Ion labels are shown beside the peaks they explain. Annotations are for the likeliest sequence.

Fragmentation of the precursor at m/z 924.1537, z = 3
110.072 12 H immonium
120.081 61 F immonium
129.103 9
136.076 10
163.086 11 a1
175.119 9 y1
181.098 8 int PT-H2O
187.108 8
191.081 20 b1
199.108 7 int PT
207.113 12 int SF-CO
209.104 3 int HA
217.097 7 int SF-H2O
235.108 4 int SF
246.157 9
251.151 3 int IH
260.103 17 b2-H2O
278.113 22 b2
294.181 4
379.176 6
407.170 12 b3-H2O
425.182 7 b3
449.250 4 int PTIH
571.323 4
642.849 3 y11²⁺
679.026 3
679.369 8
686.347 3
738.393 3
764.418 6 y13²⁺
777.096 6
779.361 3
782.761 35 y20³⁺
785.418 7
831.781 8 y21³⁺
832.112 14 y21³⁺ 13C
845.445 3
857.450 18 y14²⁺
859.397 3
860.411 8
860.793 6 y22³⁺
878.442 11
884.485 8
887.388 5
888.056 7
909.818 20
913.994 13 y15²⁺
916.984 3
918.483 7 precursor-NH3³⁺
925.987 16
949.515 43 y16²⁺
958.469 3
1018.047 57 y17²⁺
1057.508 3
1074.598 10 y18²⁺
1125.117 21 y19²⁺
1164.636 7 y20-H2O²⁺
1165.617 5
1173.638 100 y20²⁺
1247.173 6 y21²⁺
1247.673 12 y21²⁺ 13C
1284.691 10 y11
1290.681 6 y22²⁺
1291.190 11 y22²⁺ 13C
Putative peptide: (+43.01)-FSFPTIHAIWSRPESTQVQNILR
Reliability: 0.99
Modified residues: carbamylation on the N-terminus
Theoretical neutral mass: 2769.4351 Da
Mass error: +1.5 ppm
Explained intensity: 77%
Protein's organism: Homo sapiens
Measured neutral mass: 2769.439 Da
Residues the ladder does not order: S11-R12, P13-L22

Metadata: The sample is from Homo sapiens. Protease used: trypsin. How were the ions fragmented? By HCD.